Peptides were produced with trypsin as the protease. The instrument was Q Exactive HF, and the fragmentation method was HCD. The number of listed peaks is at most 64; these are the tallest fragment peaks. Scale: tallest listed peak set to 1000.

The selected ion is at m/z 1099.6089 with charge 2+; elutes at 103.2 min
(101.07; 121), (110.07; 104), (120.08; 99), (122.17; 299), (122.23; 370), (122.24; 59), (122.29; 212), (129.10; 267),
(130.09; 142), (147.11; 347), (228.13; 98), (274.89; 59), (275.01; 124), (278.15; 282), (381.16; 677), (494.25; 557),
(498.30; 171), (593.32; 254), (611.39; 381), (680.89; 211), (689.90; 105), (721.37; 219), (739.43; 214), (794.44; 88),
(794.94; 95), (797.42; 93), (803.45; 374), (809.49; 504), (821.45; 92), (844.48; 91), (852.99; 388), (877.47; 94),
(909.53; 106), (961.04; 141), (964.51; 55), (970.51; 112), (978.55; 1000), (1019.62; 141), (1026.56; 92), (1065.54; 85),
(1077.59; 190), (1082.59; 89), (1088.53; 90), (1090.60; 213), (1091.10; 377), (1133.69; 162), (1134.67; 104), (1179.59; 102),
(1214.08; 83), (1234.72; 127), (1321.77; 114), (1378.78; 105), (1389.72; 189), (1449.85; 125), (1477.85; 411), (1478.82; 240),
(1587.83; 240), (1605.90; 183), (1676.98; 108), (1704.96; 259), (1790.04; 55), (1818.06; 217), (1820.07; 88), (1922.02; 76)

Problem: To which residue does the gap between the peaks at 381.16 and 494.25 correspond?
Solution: A difference of 113.09 is observed; it matches leucine or isoleucine (L/I), residue mass 113.08.

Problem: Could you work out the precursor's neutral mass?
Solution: 2197.203 Da, i.e. (m/z − 1.00728) × 2.

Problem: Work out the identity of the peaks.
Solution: y1 at 147.11 | y2 at 278.15 | y3 at 381.16 | y4 at 494.25 | y5 at 593.32 | y6 at 721.37 | y8 at 877.47 | y9 at 964.51 | y10 at 1065.54 | y11 at 1179.59 | y13 at 1389.72 | y15 at 1587.83 | y18++ at 978.55 | b4 at 498.30 | b5 at 611.39 | b7 at 809.49 | b9 at 1019.62 | b10 at 1133.69 | b11 at 1234.72 | b12 at 1321.77 | b13 at 1378.78 | b13++ at 689.90 | b14 at 1477.85 | b14++ at 739.43 | b15 at 1605.90 | b15++ at 803.45 | b16 at 1704.96 | b16++ at 852.99 | b17 at 1818.06 | b17++ at 909.53 | b18++ at 961.04 | b19++ at 1026.56 | y1-H2O at 129.10 | y1-NH3 at 130.09 | b13-H2O++ at 680.89 | b15-H2O++ at 794.44 | b15-NH3++ at 794.94 | b16-NH3++ at 844.48 | a14 at 1449.85 | a16 at 1676.98 | precursor-H2O++ at 1090.60 | precursor-NH3++ at 1091.10 | internal LN at 228.13 | imm. Q at 101.07

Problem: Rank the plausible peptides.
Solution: IEVRIPTPLNTSGVQVICMK
Certainty: 99%
Lower-ranked matches: -

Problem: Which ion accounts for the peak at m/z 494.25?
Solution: The ion y4 accounts for m/z 494.25: the last 4 residues (ICMK), charge 1+.

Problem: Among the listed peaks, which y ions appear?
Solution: y1, y2, y3, y4, y5, y6, y8, y9, y10, y11, y13, y15 and y18.

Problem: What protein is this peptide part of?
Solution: AP-2 complex subunit mu (Ap2m1, P84091), residues 320 to 339.